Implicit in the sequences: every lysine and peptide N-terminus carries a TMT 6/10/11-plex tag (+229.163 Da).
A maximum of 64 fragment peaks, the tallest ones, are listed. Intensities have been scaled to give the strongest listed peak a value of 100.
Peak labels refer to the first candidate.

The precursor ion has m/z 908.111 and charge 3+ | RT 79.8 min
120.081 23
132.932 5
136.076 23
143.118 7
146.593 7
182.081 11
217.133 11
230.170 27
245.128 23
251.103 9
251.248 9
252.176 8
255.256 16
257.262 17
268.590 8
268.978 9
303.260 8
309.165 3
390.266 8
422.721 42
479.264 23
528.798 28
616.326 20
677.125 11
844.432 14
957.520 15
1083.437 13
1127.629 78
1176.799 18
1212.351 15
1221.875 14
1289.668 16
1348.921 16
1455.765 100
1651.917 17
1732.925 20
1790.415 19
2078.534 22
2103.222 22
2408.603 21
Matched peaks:
* 120.08 = immonium F
* 136.08 = immonium Y
* 182.08 = y1
* 217.13 = internal-PF-CO
* 230.17 = whole tag
* 245.13 = internal-PF
* 422.72 = b5++
* 479.26 = b6++
* 528.80 = b7++
* 616.33 = b3
* 844.43 = b5
* 957.52 = b6
* 1127.63 = b8
* 1455.77 = b11
Interpretation: RDDVELVAVNDPFITTDYM(ox)TY
Confidence in the match: 85%
Modifications: oxidation on M19
Theoretical neutral mass: 2721.3047 Da
Share of listed intensity explained: 56%
Cleavages seen: 7 of 20
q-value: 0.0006
Peptide ends: one end was not made by the enzyme

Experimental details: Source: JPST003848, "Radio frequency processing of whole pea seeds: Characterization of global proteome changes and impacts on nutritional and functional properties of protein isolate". Derived from Lathyrus oleraceus subsp. oleraceus. Sample details: material: seed protein isolate. The digesting enzyme was trypsin. Instrument used: Q Exactive.